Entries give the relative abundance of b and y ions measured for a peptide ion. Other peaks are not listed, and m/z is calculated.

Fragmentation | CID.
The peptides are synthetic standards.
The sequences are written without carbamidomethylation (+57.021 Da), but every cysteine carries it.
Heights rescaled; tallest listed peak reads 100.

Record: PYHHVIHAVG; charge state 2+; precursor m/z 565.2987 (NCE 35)
(175.108, 8.0) y2, (246.145, 2.0) y3, (248.648, 5.0) y5++, (261.123, 2.0) b2,
(317.658, 2.0) b5++, (366.711, 2.0) y7++, (374.200, 2.0) b6++, (383.204, 8.0) y4,
(398.182, 7.0) b3, (435.241, 15.0) y8++, (442.730, 27.0) b7++, (478.248, 88.0) b8++,
(496.288, 10.0) y5, (516.772, 21.0) y9++, (527.783, 100.0) b9++, (535.241, 17.0) b4,
(595.356, 4.0) y6, (634.310, 10.0) b5, (732.415, 14.0) y7, (747.394, 15.0) b6,
(869.474, 6.0) y8, (884.453, 9.0) b7, (955.490, 8.0) b8

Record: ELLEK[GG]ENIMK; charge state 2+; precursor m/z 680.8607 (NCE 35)
(243.134, 16.0) b2, (278.153, 23.0) y2, (356.218, 4.0) b3, (391.237, 8.0) y3,
(438.734, 6.0) y6++, (485.261, 12.0) b4, (503.255, 16.0) y7++, (505.280, 28.0) y4,
(542.288, 3.0) b8++, (559.797, 100.0) y8++, (616.339, 12.0) y9++, (634.323, 49.0) y5,
(727.398, 7.0) b5, (856.441, 5.0) b6, (876.461, 54.0) y6, (970.484, 4.0) b7,
(1005.503, 39.0) y7, (1083.568, 14.0) b8, (1118.587, 17.0) y8, (1214.609, 13.0) b9

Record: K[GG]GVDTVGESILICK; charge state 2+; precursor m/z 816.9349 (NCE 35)
(300.167, 7.0) b2, (307.143, 27.0) y2, (386.203, 1.0) b7++, (399.235, 25.0) b3,
(420.228, 20.0) y3, (431.739, 2.0) y7++, (460.250, 2.0) y8++, (514.262, 24.0) b4,
(533.312, 30.0) y4, (550.783, 2.0) b10++, (560.308, 2.0) y10++, (607.325, 1.0) b11++,
(615.310, 18.0) b5, (617.821, 2.0) y11++, (646.396, 11.0) y5, (663.867, 2.0) b12++,
(667.355, 17.0) y12++, (695.866, 3.0) y13++, (714.378, 58.0) b6, (733.428, 28.0) y6,
(743.882, 8.0) b13++, (771.400, 12.0) b7, (862.470, 11.0) y7, (900.442, 14.0) b8,
(919.492, 100.0) y8, (987.474, 8.0) b9, (1018.560, 32.0) y9, (1100.558, 21.0) b10,
(1119.608, 45.0) y10, (1213.642, 30.0) b11, (1234.635, 41.0) y11, (1326.726, 42.0) b12,
(1333.703, 15.0) y12, (1390.725, 6.0) y13, (1486.757, 8.0) b13

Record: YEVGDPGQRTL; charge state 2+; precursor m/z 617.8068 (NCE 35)
(233.150, 1.0) y2, (293.113, 36.0) b2, (336.195, 3.0) y6++, (389.251, 5.0) y3,
(392.182, 9.0) b3, (393.709, 3.0) y7++, (449.203, 2.0) b4, (471.754, 27.0) y9++,
(501.736, 1.0) b9++, (517.309, 1.0) y4, (536.275, 3.0) y10++, (552.259, 12.0) b10++,
(564.230, 52.0) b5, (574.331, 3.0) y5, (671.383, 100.0) y6, (718.304, 1.0) b7,
(786.410, 6.0) y7, (843.432, 27.0) y8, (846.363, 3.0) b8, (942.500, 28.0) y9,
(1002.464, 2.0) b9

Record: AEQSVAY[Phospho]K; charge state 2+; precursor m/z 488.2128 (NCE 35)
(147.113, 6.0) y1, (201.087, 26.0) b2, (280.628, 3.0) y4++, (324.144, 2.0) y5++,
(329.146, 16.0) b3, (388.173, 48.0) y6++, (390.142, 19.0) y2, (416.178, 15.0) b4,
(452.694, 21.0) y7++, (461.180, 100.0) y3, (515.246, 23.0) b5, (560.248, 23.0) y4,
(586.283, 7.0) b6, (647.280, 66.0) y5, (775.339, 17.0) y6, (829.313, 7.0) b7

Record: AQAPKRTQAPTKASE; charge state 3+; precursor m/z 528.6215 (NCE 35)
(200.103, 20.0) b2, (217.616, 2.1) y4++, (235.092, 7.4) y2, (271.140, 12.6) b3,
(306.130, 1.1) y3, (316.666, 2.1) y6++, (326.698, 3.2) b6++, (368.193, 1.1) b4,
(377.222, 2.1) b7++, (434.225, 2.1) y4, (441.251, 4.2) b8++, (466.738, 2.1) y9++,
(476.770, 5.3) b9++, (496.288, 3.2) b5, (535.272, 2.1) y5, (544.788, 3.2) y10++,
(575.820, 9.5) b11++, (608.836, 4.2) y11++, (632.325, 15.8) y6, (639.867, 28.4) b12++,
(652.389, 2.1) b6, (657.362, 97.9) y12++, (675.386, 17.9) b13++, (692.881, 100.0) y13++,
(703.362, 5.3) y7, (718.902, 12.6) b14++, (753.437, 5.3) b7, (952.532, 3.2) b9

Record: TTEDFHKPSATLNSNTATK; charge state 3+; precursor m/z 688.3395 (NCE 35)
(203.103, 4.0) b2, (248.160, 4.0) y2, (319.198, 3.0) y3, (332.145, 1.0) b3,
(420.245, 2.0) y4, (424.727, 2.0) y8++, (447.172, 8.0) b4, (475.251, 3.0) y9++,
(478.727, 1.0) b8++, (510.770, 3.0) y10++, (522.243, 4.0) b9++, (534.288, 6.0) y5,
(554.286, 3.0) y11++, (557.762, 9.0) b10++, (594.241, 18.0) b5, (602.812, 25.0) y12++,
(608.286, 9.0) b11++, (621.320, 48.0) y6, (664.828, 29.0) b12++, (666.859, 34.0) y13++,
(721.849, 11.0) b13++, (731.299, 15.0) b6, (735.363, 100.0) y7, (765.365, 3.0) b14++,
(808.923, 29.0) y15++, (822.387, 1.0) b15++, (848.447, 25.0) y8, (859.394, 23.0) b7,
(866.437, 46.0) y16++, (872.910, 3.0) b16++, (908.429, 10.0) b17++, (930.958, 79.0) y17++,
(949.495, 20.0) y9, (958.953, 4.0) b18++, (981.482, 6.0) y18++, (1020.532, 6.0) y10,
(1107.564, 3.0) y11, (1114.516, 3.0) b10, (1204.617, 21.0) y12, (1215.564, 3.0) b11,
(1332.712, 1.0) y13

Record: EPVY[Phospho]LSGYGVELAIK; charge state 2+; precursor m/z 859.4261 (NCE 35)
(260.197, 5.0) y2, (331.234, 9.0) y3, (365.229, 1.0) y7++, (444.318, 18.0) y4,
(446.761, 3.0) y8++, (475.271, 1.0) y9++, (569.201, 6.0) b4, (573.361, 37.0) y5,
(575.329, 4.0) y11++, (672.429, 13.0) y6, (682.285, 8.0) b5, (696.844, 12.0) y12++,
(729.451, 95.0) y7, (746.378, 38.0) y13++, (769.317, 12.0) b6, (794.905, 47.0) y14++,
(826.338, 7.0) b7, (892.514, 27.0) y8, (949.535, 78.0) y9, (989.402, 8.0) b8,
(1036.567, 100.0) y10, (1046.423, 3.0) b9, (1145.491, 7.0) b10, (1149.651, 55.0) y11,
(1274.534, 4.0) b11, (1387.618, 2.0) b12, (1392.681, 13.0) y12, (1458.655, 8.0) b13,
(1491.750, 5.0) y13, (1571.739, 8.0) b14

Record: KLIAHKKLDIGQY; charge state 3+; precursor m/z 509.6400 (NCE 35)
(182.081, 22.2) y1, (282.187, 1.0) b5++, (310.140, 5.1) y2, (346.234, 4.0) b6++,
(355.270, 2.0) b3, (367.161, 2.0) y3, (410.282, 4.0) b7++, (418.729, 8.1) y7++,
(426.307, 3.0) b4, (466.824, 5.1) b8++, (480.245, 5.1) y4, (482.777, 5.1) y8++,
(524.337, 14.1) b9++, (551.306, 2.0) y9++, (563.366, 5.1) b5, (580.879, 12.1) b10++,
(586.825, 3.0) y10++, (595.272, 2.0) y5, (609.390, 15.1) b11++, (643.367, 7.1) y11++,
(673.419, 100.0) b12++, (691.461, 16.2) b6, (699.909, 38.4) y12++, (708.356, 15.1) y6,
(819.556, 2.0) b7, (836.451, 5.1) y7

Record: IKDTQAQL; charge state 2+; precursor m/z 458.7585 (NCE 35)
(132.102, 7.0) y1, (229.634, 1.0) b4++, (242.186, 65.0) b2, (260.160, 21.0) y2,
(329.182, 12.0) b6++, (331.198, 58.0) y3, (357.213, 12.0) b3, (393.211, 100.0) b7++,
(402.217, 23.0) y7++, (560.304, 5.0) y5, (586.320, 92.0) b5, (657.357, 62.0) b6,
(675.331, 50.0) y6, (785.415, 86.0) b7, (803.426, 15.0) y7

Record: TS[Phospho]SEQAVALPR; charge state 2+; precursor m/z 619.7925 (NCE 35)
(175.119, 1.0) y1, (269.053, 1.0) b2, (272.172, 73.0) y2, (385.256, 80.0) y3,
(442.253, 1.0) y8++, (456.293, 100.0) y4, (485.128, 8.0) b4, (485.769, 4.0) y9++,
(555.361, 36.0) y5, (569.269, 7.0) y10++, (626.398, 20.0) y6, (684.224, 5.0) b6,
(754.457, 14.0) y7, (783.292, 10.0) b7, (854.329, 14.0) b8, (883.500, 3.0) y8,
(967.413, 19.0) b9, (970.532, 5.0) y9, (1064.466, 2.0) b10

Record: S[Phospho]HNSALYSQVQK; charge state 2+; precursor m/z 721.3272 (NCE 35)
(275.171, 8.0) y2, (305.065, 20.0) b2, (374.240, 12.0) y3, (419.107, 7.0) b3,
(433.243, 1.0) y7++, (502.298, 10.0) y4, (506.139, 5.0) b4, (577.177, 12.0) b5,
(589.330, 69.0) y5, (637.828, 16.0) y11++, (648.274, 1.0) b11++, (690.261, 16.0) b6,
(752.394, 69.0) y6, (853.324, 20.0) b7, (865.478, 57.0) y7, (936.515, 31.0) y8,
(940.356, 4.0) b8, (1023.547, 100.0) y9, (1068.415, 7.0) b9, (1137.590, 41.0) y10,
(1167.483, 11.0) b10, (1295.542, 11.0) b11